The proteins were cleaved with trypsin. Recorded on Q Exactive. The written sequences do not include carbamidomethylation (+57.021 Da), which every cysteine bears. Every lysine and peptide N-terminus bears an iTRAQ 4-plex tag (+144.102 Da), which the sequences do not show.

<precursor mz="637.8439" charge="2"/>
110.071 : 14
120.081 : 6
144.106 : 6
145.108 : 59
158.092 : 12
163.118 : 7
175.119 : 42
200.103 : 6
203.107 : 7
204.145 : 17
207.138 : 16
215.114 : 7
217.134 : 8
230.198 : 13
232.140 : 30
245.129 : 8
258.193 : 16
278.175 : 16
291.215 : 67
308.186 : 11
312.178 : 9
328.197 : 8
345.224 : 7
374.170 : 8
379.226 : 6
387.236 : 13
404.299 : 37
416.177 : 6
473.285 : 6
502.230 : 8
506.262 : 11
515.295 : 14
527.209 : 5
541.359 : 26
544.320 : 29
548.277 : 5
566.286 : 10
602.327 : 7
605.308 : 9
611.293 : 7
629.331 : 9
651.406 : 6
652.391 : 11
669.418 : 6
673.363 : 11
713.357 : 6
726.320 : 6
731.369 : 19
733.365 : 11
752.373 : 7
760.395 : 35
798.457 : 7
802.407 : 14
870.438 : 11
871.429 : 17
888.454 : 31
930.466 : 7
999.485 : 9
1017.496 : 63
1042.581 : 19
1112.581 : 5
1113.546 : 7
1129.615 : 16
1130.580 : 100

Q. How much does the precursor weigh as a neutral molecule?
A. First m/z − 1.00728, then × 2: 1273.673 Da.

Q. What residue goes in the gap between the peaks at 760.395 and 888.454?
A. The step is 128.059; glutamine (Q) has residue mass 128.059 and matches it.

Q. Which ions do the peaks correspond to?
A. 145.108 [tag ion], 158.092 [y1-NH3], 175.119 [y1], 200.103 [AQ internal], 215.114 [y2-NH3], 230.198 [a1], 232.140 [y2], 258.193 [b1], 328.197 [y3-NH3], 345.224 [y3], 387.236 [b2], 416.177 [QSEA internal], 473.285 [y4], 515.295 [b3], 544.320 [y5], 602.327 [b4], 629.331 [prec-NH3++], 673.363 [y6], 713.357 [b5-H2O], 731.369 [b5], 760.395 [y7], 802.407 [b6], 870.438 [y8-H2O], 871.429 [y8-NH3], 888.454 [y8], 930.466 [b7], 999.485 [y9-H2O], 1017.496 [y9]

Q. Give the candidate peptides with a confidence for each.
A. LEQSEAQLGR (prob. 99%)

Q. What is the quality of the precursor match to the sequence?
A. The calculated m/z equals 637.8447; accordingly, the error equals -1.2 ppm.

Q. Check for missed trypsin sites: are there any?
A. Count: 0.

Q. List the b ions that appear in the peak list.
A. b1, b2, b3, b4, b5, b6 and b7.

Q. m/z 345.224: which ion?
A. The peak at m/z 345.224 comes from y3, that is, the last 3 residues (LGR), charge 1+.